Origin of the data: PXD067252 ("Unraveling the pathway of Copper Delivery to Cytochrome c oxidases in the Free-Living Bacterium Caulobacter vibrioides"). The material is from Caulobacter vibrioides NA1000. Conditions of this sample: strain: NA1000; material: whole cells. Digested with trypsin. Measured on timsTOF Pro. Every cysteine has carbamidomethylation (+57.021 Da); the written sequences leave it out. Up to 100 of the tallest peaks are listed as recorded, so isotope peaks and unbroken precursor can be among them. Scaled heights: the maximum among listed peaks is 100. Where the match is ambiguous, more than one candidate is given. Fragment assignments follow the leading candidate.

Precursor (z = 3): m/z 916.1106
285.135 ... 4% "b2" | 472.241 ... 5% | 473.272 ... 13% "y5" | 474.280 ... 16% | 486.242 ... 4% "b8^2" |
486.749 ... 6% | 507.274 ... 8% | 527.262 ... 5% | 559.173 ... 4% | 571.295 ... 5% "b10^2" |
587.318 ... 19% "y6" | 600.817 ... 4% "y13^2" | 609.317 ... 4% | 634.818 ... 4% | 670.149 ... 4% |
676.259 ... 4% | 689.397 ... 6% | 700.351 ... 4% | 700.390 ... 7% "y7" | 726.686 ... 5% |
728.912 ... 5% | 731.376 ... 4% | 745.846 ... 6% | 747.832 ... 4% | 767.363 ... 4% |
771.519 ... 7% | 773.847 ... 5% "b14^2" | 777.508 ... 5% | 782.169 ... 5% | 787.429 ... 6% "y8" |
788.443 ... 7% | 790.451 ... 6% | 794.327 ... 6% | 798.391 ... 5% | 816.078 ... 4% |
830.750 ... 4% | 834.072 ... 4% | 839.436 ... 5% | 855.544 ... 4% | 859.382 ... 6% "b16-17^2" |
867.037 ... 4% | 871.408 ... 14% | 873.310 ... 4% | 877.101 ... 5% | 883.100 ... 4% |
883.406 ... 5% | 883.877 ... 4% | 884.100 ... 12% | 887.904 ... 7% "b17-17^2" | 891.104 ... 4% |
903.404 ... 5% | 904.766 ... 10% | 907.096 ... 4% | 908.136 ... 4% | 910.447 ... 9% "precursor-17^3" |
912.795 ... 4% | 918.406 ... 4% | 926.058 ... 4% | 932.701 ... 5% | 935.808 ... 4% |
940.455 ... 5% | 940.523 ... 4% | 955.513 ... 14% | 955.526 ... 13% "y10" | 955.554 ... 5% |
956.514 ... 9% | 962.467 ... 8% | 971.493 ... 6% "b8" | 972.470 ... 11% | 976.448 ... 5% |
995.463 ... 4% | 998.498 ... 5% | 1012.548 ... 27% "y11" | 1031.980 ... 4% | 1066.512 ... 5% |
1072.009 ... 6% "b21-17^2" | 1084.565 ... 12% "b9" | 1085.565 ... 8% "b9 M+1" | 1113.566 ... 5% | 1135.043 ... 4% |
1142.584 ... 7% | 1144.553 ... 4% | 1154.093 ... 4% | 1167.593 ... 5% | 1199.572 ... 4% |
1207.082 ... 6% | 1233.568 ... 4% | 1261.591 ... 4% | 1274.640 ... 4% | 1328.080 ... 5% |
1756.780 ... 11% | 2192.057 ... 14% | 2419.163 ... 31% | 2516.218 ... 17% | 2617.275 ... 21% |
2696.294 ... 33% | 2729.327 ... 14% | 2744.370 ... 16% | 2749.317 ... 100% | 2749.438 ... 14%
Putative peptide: HFIICSNVIGGCMGSTGPASINPATGK
Estimated probability: 90%
Could also be: none
PTMs: only the fixed ones
Protein: Homoserine O-acetyltransferase (metXA, B8GZZ0)
Position in protein: 92-118
Organism: Caulobacter vibrioides
Order not fixed by the main ion series: H1-F2, I3-V8, G11-G14, S15-T16, P18-A19, P23-K27